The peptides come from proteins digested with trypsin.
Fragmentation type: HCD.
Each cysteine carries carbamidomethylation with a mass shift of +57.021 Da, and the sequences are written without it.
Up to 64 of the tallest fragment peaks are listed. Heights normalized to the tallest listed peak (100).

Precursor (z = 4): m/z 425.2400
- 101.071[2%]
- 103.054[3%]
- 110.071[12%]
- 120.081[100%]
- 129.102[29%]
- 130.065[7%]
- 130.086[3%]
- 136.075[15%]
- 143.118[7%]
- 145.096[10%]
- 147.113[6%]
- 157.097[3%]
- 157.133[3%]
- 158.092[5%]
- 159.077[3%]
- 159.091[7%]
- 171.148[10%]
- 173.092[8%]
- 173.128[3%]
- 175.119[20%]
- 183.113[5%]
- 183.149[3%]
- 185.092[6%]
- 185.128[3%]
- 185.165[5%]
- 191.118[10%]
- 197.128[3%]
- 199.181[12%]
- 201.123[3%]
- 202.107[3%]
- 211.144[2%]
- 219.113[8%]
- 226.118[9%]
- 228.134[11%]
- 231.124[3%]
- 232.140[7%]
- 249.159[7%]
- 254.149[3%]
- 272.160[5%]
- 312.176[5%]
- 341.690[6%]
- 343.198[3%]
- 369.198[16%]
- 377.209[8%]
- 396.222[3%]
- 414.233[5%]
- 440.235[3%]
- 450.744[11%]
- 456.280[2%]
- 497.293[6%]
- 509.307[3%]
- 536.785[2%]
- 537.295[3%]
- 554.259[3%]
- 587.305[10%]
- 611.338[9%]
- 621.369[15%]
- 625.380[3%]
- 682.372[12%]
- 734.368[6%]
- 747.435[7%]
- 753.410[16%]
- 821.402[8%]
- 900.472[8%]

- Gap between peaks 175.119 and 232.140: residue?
  For a gap of 57.021, the match is glycine (G), with residue mass 57.021.

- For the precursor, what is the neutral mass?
  Applying (m/z − 1.00728) × 4 yields 1696.931 Da.

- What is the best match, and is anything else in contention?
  {"TGIIAAVTAFAANKHGR": "confident"}

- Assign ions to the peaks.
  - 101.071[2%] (none)
- 103.054[3%] (none)
- 110.071[12%] (immonium H)
- 120.081[100%] (immonium F)
- 129.102[29%] (none)
- 130.065[7%] (none)
- 130.086[3%] (none)
- 136.075[15%] (none)
- 143.118[7%] (none)
- 145.096[10%] (int. TA-CO)
- 147.113[6%] (none)
- 157.097[3%] (none)
- 157.133[3%] (int. IA-CO)
- 158.092[5%] (y1-NH3)
- 159.077[3%] (b2)
- 159.091[7%] (none)
- 171.148[10%] (none)
- 173.092[8%] (int. TA)
- 173.128[3%] (int. VT-CO)
- 175.119[20%] (y1)
- 183.113[5%] (int. VT-H2O)
- 183.149[3%] (none)
- 185.092[6%] (none)
- 185.128[3%] (int. IA)
- 185.165[5%] (none)
- 191.118[10%] (int. AF-CO)
- 197.128[3%] (none)
- 199.181[12%] (none)
- 201.123[3%] (int. VT)
- 202.107[3%] (none)
- 211.144[2%] (none)
- 219.113[8%] (int. AF)
- 226.118[9%] (none)
- 228.134[11%] (none)
- 231.124[3%] (none)
- 232.140[7%] (y2)
- 249.159[7%] (none)
- 254.149[3%] (b3-H2O)
- 272.160[5%] (b3)
- 312.176[5%] (none)
- 341.690[6%] (y6²⁺)
- 343.198[3%] (int. AAVT)
- 369.198[16%] (y3)
- 377.209[8%] (y7²⁺)
- 396.222[3%] (none)
- 414.233[5%] (none)
- 440.235[3%] (none)
- 450.744[11%] (y8²⁺)
- 456.280[2%] (b5)
- 497.293[6%] (y4)
- 509.307[3%] (b6-H2O)
- 536.785[2%] (y10²⁺)
- 537.295[3%] (none)
- 554.259[3%] (none)
- 587.305[10%] (none)
- 611.338[9%] (y5)
- 621.369[15%] (none)
- 625.380[3%] (none)
- 682.372[12%] (y6)
- 734.368[6%] (none)
- 747.435[7%] (none)
- 753.410[16%] (y7)
- 821.402[8%] (none)
- 900.472[8%] (y8)

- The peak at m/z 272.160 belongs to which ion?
  Assignment for m/z 272.160: b3, i.e. the first 3 residues (TGI), charge 1+.

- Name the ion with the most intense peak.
  Peak m/z 120.081 -> immonium F: the immonium ion of phenylalanine.

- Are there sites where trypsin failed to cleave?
  The number of missed sites is 1: after K14.